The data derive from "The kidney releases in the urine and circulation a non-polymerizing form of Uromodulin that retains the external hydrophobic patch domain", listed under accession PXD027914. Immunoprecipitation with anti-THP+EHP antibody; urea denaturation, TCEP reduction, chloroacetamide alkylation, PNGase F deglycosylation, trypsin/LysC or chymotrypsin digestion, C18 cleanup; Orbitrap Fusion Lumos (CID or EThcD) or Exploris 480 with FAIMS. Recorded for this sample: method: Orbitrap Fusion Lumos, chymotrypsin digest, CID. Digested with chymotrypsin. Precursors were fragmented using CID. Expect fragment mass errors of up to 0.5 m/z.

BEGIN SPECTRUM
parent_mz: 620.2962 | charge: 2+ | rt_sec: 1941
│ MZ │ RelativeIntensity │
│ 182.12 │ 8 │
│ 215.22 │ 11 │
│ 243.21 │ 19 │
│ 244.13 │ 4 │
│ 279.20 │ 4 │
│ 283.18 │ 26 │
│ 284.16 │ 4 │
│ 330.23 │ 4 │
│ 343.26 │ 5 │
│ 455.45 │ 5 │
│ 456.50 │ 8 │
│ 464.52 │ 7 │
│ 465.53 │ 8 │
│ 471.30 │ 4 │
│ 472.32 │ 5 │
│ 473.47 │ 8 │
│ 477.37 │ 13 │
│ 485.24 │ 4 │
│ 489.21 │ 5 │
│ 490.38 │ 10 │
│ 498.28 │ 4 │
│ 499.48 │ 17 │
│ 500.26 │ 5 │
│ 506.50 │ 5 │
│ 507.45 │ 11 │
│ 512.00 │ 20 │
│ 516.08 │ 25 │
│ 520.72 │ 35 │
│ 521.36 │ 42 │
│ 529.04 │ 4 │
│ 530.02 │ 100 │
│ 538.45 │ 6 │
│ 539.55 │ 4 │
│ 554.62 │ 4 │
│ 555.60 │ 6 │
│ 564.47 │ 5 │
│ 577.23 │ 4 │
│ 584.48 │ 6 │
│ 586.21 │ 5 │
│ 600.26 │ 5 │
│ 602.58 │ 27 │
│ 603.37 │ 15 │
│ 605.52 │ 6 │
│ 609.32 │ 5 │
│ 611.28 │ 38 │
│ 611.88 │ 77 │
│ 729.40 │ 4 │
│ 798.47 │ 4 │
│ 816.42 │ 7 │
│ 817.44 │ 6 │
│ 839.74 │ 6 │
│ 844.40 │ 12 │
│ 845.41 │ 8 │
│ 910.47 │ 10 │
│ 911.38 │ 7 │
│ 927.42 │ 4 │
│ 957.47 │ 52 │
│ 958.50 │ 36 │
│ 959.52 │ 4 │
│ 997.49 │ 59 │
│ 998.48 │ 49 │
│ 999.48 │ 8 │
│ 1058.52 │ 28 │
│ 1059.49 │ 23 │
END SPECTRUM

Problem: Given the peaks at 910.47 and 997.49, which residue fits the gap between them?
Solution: That is a gap of 87.02, so it matches serine (S) (residue mass 87.03).

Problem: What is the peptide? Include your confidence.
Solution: LESGGREDLTY [firm]

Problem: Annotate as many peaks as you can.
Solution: b10++ (530.02), y9 (997.49), b9 (957.47), precursor-H2O++ (611.28), b9 isotope (958.50), b10 (1058.52), y2 (283.18), b10 isotope (1059.49), b2 (243.21), y9++ (499.48), b8 (844.40), a2 (215.22), y8 (910.47), y9-H2O++ (490.38), y1 (182.12), b8 isotope (845.41), y8 isotope (911.38), a8 (816.42), b6 (600.26), b3 (330.23), b7 (729.40)